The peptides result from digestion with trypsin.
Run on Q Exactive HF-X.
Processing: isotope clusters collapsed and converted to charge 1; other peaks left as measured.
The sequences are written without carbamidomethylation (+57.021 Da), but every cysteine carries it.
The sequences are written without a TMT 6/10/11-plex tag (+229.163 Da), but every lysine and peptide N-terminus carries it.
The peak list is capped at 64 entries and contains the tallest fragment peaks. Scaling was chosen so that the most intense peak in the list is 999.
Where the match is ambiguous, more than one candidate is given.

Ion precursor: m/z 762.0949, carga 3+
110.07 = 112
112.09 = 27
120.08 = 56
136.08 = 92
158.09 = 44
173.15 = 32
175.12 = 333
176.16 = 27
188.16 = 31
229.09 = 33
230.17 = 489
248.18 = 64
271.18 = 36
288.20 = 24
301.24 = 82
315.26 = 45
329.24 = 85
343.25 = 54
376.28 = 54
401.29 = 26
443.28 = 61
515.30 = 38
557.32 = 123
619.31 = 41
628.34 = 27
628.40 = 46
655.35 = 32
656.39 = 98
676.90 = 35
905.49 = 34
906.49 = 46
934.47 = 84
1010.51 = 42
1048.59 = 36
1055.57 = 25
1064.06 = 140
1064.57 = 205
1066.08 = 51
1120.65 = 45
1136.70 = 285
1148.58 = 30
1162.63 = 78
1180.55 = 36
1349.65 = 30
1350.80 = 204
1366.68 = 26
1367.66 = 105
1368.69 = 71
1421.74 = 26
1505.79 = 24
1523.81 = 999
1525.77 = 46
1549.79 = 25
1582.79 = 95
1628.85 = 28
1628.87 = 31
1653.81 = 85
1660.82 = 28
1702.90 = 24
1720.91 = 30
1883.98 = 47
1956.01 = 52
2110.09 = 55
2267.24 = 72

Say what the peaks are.
y1 +R = 175.12, y2 +I = 288.20, y3 +L = 401.29, y7 = 1136.70, y9 +VD = 1350.80, y11 +YD = 1628.87, y14 +NNV = 1956.01, b1 +V = 329.24, b2 +N = 443.28, b3 +N = 557.32, b4 +V = 656.39, b6 +YD = 934.47, b8 +VD = 1148.58, b11 +NKT = 1720.91, b12 +Y = 1883.98, b14(2+) +LI = 1055.57, y1-NH3 = 158.09, y2-NH3 = 271.18, b11-H2O = 1702.90, a1 = 301.24, a4 = 628.40, a6 = 906.49, imm R-NH3 = 112.09, imm Y = 136.08, whole tag = 230.17

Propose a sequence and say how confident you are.
VNNVYDVDNKTYLIR
Match confidence: 0.99
Other possibilities: nothing close

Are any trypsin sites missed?
Yes, 1; the enzyme did not cut after K10.